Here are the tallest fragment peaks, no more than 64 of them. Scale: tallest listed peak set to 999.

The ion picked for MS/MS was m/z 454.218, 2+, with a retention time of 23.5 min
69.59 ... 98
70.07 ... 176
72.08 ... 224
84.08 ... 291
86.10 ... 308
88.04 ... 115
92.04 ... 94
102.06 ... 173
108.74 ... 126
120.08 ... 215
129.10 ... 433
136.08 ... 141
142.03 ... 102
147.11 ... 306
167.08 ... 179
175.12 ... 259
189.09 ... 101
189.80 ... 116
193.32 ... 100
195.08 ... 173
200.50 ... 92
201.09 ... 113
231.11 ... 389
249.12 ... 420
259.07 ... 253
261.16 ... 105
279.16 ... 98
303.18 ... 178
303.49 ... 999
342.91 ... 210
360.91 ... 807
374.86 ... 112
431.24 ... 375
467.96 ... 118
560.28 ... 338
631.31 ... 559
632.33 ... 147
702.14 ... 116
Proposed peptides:
#1 EFAEQQR: 98%
PTMs: none
Elemental formula: C38H58N12O14
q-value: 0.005
Source protein: Centrosome-associated zinc finger protein Cp190 (Cp190, Q24478)
Organism: Drosophila melanogaster
Peak annotations:
69.59 ... 98 <none>
70.07 ... 176 <none>
72.08 ... 224 <none>
84.08 ... 291 <none>
86.10 ... 308 <none>
88.04 ... 115 <none>
92.04 ... 94 <none>
102.06 ... 173 <a1>
108.74 ... 126 <none>
120.08 ... 215 <Imm-F>
129.10 ... 433 <none>
136.08 ... 141 <none>
142.03 ... 102 <none>
147.11 ... 306 <none>
167.08 ... 179 <none>
175.12 ... 259 <y1>
189.09 ... 101 <none>
189.80 ... 116 <none>
193.32 ... 100 <none>
195.08 ... 173 <none>
200.50 ... 92 <none>
201.09 ... 113 <none>
231.11 ... 389 <none>
249.12 ... 420 <a2>
259.07 ... 253 <none>
261.16 ... 105 <none>
279.16 ... 98 <none>
303.18 ... 178 <y2>
303.49 ... 999 <none>
342.91 ... 210 <none>
360.91 ... 807 <none>
374.86 ... 112 <none>
431.24 ... 375 <y3>
467.96 ... 118 <none>
560.28 ... 338 <y4>
631.31 ... 559 <y5>
632.33 ... 147 <none>
702.14 ... 116 <none>

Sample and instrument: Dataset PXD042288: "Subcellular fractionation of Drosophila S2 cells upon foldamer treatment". Source organism: Drosophila melanogaster. The digest was prepared with trypsin. Recorded with HCD fragmentation (instrument: Q Exactive HF).